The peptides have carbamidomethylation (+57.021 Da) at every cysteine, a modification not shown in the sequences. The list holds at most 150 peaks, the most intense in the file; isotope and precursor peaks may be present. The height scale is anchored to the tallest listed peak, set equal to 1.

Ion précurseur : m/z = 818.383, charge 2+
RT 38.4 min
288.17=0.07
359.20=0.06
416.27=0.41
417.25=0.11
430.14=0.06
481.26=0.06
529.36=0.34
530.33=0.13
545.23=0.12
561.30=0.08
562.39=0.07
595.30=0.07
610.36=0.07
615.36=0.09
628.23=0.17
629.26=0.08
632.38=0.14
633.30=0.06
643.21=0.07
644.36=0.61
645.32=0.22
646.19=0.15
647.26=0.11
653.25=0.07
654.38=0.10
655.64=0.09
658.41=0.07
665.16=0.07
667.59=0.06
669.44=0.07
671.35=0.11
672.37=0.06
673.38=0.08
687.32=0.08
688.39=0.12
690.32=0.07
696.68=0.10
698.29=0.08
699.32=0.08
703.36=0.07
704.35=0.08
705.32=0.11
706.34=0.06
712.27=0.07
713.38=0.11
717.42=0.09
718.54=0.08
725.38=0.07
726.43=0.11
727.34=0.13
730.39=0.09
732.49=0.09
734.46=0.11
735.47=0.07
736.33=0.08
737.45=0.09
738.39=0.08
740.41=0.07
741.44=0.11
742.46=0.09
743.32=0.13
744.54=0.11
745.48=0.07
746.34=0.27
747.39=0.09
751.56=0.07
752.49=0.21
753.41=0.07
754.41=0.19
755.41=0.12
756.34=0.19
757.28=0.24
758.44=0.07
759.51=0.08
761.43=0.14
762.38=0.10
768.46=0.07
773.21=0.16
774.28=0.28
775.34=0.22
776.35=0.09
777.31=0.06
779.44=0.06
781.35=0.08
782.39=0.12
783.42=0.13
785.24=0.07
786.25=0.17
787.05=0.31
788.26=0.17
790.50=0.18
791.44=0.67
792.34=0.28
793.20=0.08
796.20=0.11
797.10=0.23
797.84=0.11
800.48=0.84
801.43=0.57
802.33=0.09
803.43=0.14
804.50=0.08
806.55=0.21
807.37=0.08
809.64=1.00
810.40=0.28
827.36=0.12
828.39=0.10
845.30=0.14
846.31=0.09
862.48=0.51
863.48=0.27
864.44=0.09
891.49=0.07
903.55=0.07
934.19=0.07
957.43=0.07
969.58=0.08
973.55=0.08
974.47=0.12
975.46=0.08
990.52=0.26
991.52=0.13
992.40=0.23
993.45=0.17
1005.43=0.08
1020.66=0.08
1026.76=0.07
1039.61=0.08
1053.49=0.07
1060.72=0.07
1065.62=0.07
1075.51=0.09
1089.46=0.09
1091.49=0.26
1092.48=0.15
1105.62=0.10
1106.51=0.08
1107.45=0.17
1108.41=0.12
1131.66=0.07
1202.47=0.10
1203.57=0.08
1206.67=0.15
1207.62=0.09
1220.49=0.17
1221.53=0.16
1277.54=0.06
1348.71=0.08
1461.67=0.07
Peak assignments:
mz,ion
809.64,prec-H2O 2+
791.44,y7
644.36,y6
862.48,y8
416.27,y4
529.36,y5
774.28,b8
792.34,y7 iso1
863.48,y8 iso1
1091.49,y10
990.52,y9
757.28,b8-NH3
992.40,b10
645.32,y6 iso1
756.34,b8-H2O
993.45,b10 iso1
1220.49,b12
628.23,b7-H2O
1107.45,b11
1092.48,y10 iso1
1206.67,y11
646.19,b7
761.43,y14 2+
845.30,b9
991.52,y9 iso1
530.33,y5 iso1
827.36,b9-H2O
974.47,b10-H2O
1108.41,b11 iso1
545.23,b6
417.25,y4 iso1
1202.47,b12-H2O
846.31,b9 iso1
1207.62,y11 iso1
1089.46,b11-H2O
629.26,b7-H2O iso1
1203.57,b12-H2O iso1
973.55,y9-NH3
1348.71,b14
1461.67,b15
758.44,b8-NH3 iso1
288.17,y2
430.14,b5
1277.54,b13
359.20,y3
Shortlist:
1) GGGEEDTQAFDIGALR | very strong
Mods: none
Calculated monoisotopic mass: 1634.7536 Da
Matched intensity: 44%
Cleavages seen: 12 of 15
Observed mass: 1634.751 Da
Cleavage: one end was not made by the enzyme
Order not shown by the fragments: G3-E5

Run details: Sample conditions: run type: standard; material: synthetic tryptic peptide pool. Precursors were fragmented using CID; instrument: Orbitrap Fusion ETD. Fragment masses are of low resolution, good to about 0.5 m/z. Source: synthetic peptides.